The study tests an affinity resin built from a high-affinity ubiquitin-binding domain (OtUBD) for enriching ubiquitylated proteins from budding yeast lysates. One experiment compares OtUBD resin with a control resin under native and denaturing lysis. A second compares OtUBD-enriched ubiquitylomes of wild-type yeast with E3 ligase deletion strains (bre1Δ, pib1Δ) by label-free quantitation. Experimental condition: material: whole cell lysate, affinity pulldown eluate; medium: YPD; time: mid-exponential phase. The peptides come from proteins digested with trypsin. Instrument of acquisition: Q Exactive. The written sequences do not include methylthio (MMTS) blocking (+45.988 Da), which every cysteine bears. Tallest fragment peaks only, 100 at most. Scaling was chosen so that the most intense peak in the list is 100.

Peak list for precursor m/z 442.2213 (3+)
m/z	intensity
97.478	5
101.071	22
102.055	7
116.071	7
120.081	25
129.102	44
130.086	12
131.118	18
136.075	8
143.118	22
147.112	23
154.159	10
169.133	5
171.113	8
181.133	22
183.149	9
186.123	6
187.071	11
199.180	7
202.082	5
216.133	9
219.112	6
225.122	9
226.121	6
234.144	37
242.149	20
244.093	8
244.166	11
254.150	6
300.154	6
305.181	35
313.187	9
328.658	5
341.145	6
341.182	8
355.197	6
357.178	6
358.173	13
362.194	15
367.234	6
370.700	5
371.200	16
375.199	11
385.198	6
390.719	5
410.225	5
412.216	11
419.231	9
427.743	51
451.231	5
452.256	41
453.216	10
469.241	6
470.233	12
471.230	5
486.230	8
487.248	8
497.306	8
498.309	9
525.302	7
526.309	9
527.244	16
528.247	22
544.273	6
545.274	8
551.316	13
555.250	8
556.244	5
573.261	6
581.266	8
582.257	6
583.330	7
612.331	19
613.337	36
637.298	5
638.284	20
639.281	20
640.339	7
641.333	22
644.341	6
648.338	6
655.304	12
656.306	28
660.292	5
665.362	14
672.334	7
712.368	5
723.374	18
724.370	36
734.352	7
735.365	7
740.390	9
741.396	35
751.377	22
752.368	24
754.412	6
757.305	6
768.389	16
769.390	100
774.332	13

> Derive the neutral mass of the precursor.
A neutral mass of 1323.642 Da follows from (m/z − 1.00728) × 3.

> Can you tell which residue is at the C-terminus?
Lysine, symbol K.

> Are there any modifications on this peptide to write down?
Negative.

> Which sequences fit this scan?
{"KNDQSSNVFASK": 0.99}

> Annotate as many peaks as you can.
y1 147.112; y2 234.144; y3 305.181; y5 551.316; y6 665.362; b3 358.173; b4 486.230; b5 573.261; b6 660.292; b7 774.332; y1-H2O 129.102; y1-NH3 130.086; y2-H2O 216.133; y6-NH3 648.338; y7-NH3 735.365; b2-NH3 226.121; b3-NH3 341.145; b5-H2O 555.250; b7-NH3 757.305; b11-NH3++ 581.266; Imm-Q 101.071; Imm-F 120.081